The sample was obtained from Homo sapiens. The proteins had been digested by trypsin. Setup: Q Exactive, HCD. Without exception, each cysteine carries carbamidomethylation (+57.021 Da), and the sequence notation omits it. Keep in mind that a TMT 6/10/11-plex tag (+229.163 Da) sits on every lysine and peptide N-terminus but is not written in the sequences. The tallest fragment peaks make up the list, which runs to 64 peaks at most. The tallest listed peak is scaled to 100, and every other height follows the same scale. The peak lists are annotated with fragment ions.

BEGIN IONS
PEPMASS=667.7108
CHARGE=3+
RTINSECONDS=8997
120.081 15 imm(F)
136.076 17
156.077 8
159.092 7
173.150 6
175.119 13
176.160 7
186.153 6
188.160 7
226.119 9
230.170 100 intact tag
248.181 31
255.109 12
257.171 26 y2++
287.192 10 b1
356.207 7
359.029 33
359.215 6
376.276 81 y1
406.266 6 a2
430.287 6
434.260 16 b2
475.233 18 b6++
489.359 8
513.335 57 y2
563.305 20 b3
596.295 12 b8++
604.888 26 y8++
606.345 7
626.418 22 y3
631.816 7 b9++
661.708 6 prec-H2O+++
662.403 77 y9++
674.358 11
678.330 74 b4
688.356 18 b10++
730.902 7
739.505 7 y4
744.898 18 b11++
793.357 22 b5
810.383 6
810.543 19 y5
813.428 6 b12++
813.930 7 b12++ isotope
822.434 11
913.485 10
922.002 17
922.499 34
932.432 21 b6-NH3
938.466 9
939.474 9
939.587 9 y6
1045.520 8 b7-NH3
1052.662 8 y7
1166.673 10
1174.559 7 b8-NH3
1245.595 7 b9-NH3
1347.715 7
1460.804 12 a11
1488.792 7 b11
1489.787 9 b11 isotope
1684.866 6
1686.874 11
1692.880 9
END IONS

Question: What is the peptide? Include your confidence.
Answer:
1. GFEDDRIEALLHK (confidence 99%)

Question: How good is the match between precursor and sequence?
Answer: With a calculated m/z of 667.7105, the error comes to +0.4 ppm.

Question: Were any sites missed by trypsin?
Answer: 1 in total, after R6.

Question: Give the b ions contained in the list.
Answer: b1, b2, b3, b4, b5, b6, b8, b9, b10, b11 and b12.

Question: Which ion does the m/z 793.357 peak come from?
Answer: Ion b5 is the peak at m/z 793.357: the first 5 residues (GFEDD), charge 1+.